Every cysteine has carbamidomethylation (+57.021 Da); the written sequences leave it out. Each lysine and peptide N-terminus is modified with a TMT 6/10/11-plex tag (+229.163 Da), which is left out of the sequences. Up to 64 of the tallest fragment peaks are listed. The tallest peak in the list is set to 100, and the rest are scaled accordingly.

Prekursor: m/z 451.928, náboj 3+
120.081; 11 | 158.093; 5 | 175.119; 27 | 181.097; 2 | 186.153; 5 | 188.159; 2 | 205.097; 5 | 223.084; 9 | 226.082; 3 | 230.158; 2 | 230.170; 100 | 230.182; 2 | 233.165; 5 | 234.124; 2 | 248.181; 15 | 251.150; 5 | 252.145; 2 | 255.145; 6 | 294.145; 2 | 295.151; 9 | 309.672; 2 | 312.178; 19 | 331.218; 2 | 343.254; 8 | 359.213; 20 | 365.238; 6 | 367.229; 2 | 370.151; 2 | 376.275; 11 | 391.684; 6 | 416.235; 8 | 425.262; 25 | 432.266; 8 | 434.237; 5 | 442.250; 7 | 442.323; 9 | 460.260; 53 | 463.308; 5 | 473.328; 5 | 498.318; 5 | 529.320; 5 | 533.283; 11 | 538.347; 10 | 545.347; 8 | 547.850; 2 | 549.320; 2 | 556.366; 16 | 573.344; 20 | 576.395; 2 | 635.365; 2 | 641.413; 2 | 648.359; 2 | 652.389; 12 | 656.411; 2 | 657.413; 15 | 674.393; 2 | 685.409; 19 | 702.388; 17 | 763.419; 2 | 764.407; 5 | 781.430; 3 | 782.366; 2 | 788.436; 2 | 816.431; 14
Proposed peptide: ETIENLLHR, confident, 99%
Chemical formula: C56[13C]4H101N16[15N]O18; Intensity explained: 62%; Bond coverage: 8 of 8; Protein match: Zinc finger and BTB domain-containing protein 40 (ZBTB40, Q9NUA8); Residues: 402-410; Organism: Homo sapiens; Precursor neutral mass: 1352.762 Da; Residues the ladder does not order: none
What each peak is:
120.081; 11 unknown | 158.093; 5 y1-NH3 | 175.119; 27 y1 | 181.097; 2 unknown | 186.153; 5 unknown | 188.159; 2 unknown | 205.097; 5 unknown | 223.084; 9 unknown | 226.082; 3 unknown | 230.158; 2 unknown | 230.170; 100 cleaved tag | 230.182; 2 unknown | 233.165; 5 unknown | 234.124; 2 unknown | 248.181; 15 unknown | 251.150; 5 internal-LH | 252.145; 2 unknown | 255.145; 6 unknown | 294.145; 2 unknown | 295.151; 9 y2-NH3 | 309.672; 2 unknown | 312.178; 19 y2 | 331.218; 2 a1 | 343.254; 8 unknown | 359.213; 20 b1 | 365.238; 6 unknown | 367.229; 2 unknown | 370.151; 2 unknown | 376.275; 11 unknown | 391.684; 6 unknown | 416.235; 8 unknown | 425.262; 25 y3 | 432.266; 8 a2 | 434.237; 5 unknown | 442.250; 7 b2-H2O | 442.323; 9 unknown | 460.260; 53 b2 | 463.308; 5 unknown | 473.328; 5 unknown | 498.318; 5 unknown | 529.320; 5 unknown | 533.283; 11 unknown | 538.347; 10 y4 | 545.347; 8 a3 | 547.850; 2 unknown | 549.320; 2 unknown | 556.366; 16 unknown | 573.344; 20 b3 | 576.395; 2 unknown | 635.365; 2 y5-NH3 | 641.413; 2 unknown | 648.359; 2 unknown | 652.389; 12 y5 | 656.411; 2 unknown | 657.413; 15 unknown | 674.393; 2 a4 | 685.409; 19 unknown | 702.388; 17 b4 | 763.419; 2 y6-H2O | 764.407; 5 y6-NH3 | 781.430; 3 y6 | 782.366; 2 unknown | 788.436; 2 a5 | 816.431; 14 b5

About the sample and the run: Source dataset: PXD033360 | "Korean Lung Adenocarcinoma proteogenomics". The sample is from Homo sapiens. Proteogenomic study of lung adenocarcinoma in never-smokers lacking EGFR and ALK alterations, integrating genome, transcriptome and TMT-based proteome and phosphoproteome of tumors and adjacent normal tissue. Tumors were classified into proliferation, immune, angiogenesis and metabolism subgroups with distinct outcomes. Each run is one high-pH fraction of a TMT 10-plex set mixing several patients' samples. Conditions of this sample: material: lung tissue; clinical group: never-smoker lung adenocarcinoma without EGFR or ALK alteration; extract: tryptic peptides, high-pH reversed-phase fraction, global proteome; fraction: 14. The digest was prepared with trypsin. Instrument: Q Exactive, HCD.